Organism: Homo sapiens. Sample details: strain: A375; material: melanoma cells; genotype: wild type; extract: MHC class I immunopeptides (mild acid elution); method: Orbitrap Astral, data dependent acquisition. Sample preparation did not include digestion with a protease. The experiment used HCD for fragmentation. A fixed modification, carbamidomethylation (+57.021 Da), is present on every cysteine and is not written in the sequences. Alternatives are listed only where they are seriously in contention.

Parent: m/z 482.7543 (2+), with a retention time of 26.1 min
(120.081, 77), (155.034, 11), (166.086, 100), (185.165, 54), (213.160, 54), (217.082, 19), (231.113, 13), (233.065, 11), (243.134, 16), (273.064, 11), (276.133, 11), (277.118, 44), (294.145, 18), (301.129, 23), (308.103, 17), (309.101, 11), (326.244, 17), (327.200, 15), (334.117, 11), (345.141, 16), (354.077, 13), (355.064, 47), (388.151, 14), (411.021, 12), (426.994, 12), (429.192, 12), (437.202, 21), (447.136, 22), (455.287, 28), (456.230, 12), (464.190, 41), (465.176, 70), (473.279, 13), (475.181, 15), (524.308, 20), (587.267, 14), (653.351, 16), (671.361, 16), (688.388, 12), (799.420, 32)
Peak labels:
m/z 166.086: y1+
m/z 294.145: y2+
m/z 213.160: b2+
m/z 326.244: b3+
m/z 455.287: b4+
m/z 671.361: b6+
m/z 799.420: b7+
m/z 276.133: y2-H2O+
m/z 277.118: y2-NH3+
m/z 524.308: b5-H2O+
m/z 653.351: b6-H2O+
m/z 185.165: a2+
m/z 217.082: internal-ES
m/z 243.134: internal-LE
m/z 345.141: internal-SEQ
m/z 120.081: Imm-F
Candidate: VLLESEQF (98%)
Modified residues: none | Elemental formula: C44H69N9O15 | Precursor mass error: +2.8 ppm | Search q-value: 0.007 | Measured neutral mass: 963.494 Da | Order not fixed by the main ion series: V1-L2, S5-E6